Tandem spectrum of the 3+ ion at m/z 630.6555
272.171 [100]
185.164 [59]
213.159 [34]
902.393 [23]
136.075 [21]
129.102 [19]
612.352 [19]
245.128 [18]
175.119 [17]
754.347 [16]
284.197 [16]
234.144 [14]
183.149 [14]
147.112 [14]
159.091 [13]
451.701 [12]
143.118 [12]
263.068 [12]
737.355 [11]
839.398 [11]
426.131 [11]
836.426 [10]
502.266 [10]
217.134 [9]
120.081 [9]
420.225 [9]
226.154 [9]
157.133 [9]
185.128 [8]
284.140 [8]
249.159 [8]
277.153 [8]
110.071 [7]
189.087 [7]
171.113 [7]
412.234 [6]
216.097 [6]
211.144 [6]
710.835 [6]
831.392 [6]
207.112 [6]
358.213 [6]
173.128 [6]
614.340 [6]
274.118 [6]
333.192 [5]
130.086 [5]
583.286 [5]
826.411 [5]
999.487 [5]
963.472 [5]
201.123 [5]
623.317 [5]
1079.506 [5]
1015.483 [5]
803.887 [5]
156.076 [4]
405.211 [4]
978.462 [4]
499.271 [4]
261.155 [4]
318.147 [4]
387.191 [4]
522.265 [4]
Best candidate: VIAVSGSGQQHGSVYWSK (confident, 99%)
Error: +0.8 ppm
Matched intensity: 37%
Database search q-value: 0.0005
Stretches of unproven order: V1-I2, G6-S7, G8-Q10, G12-V14
Peaks accounted for: 110.071 -> immonium H, 129.102 -> y1-H2O, 130.086 -> y1-NH3, 136.075 -> immonium Y, 147.112 -> y1, 159.091 -> immonium W, 185.164 -> a2, 213.159 -> b2, 234.144 -> y2, 284.197 -> b3, 420.225 -> y3, 583.286 -> y4, 614.340 -> b7, 710.835 -> y13 2+, 754.347 -> y14 2+, 803.887 -> y15 2+, 826.411 -> y7, 839.398 -> y16 2+, 963.472 -> y8

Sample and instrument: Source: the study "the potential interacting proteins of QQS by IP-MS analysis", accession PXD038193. Derived from Arabidopsis thaliana. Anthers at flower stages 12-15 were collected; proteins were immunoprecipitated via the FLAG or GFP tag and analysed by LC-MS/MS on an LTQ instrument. The sample: material: anthers; time: flower stage 12-15; genotype: QQS overexpression (35S:QQS-Flag); extract: anti-FLAG immunoprecipitation. The digestion used trypsin. Fragmentation: HCD; instrument: LTQ.